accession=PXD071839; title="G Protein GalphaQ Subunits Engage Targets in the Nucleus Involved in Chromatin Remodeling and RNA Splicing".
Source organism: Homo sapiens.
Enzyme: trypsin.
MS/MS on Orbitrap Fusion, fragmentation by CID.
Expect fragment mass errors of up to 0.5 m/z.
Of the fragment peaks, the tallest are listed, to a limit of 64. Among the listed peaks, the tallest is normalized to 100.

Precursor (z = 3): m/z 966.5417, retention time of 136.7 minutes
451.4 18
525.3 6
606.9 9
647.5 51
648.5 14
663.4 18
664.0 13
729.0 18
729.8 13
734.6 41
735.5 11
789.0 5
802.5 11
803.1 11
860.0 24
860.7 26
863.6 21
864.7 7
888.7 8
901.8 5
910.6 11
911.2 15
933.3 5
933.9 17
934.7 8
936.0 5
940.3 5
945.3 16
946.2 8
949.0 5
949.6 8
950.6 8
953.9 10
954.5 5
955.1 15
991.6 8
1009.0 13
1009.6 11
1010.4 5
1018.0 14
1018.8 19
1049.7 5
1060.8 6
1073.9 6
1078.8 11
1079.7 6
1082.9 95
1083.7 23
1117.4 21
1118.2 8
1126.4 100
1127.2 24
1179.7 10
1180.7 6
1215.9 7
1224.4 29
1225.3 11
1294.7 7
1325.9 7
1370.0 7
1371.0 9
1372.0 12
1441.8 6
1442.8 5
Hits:
1. [TMTpro]-K[TMTpro]QALYLMFDTSQESPVK[TMTpro], almost certain, 99%
Modifications: a TMTpro tag on the N-terminus, a TMTpro tag on K1 and a TMTpro tag on K17; Formula: C113[13C]21H216N24[15N]6O37S; Error: -5.4 ppm; Intensity explained: 64%; Bond coverage: 12 of 16; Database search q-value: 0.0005; Measured neutral mass: 2896.603 Da; Stretches of unproven order: K1-L4, P15-V16
What each peak is: y1 = 451.4, b4^2 = 525.3, b5^2 = 606.9, y3 = 647.5, y3+i = 648.5, b6^2 = 663.4, b7^2 = 729.0, y4 = 734.6, y4+i = 735.5, b8^2 = 802.5, b9^2 = 860.0, y5 = 863.6, y5+i = 864.7, b10^2 = 910.6, b11-H2O^2 = 945.3, y6 = 991.6, b12^2 = 1018.0, b4 = 1049.7, y7-H2O = 1060.8, y7 = 1078.8, y7+i = 1079.7, b13^2 = 1082.9, b14-H2O^2 = 1117.4, b14^2 = 1126.4, y8 = 1179.7, y8+i = 1180.7, b16^2 = 1224.4, y9 = 1294.7, b6 = 1325.9, y10 = 1441.8, y10+i = 1442.8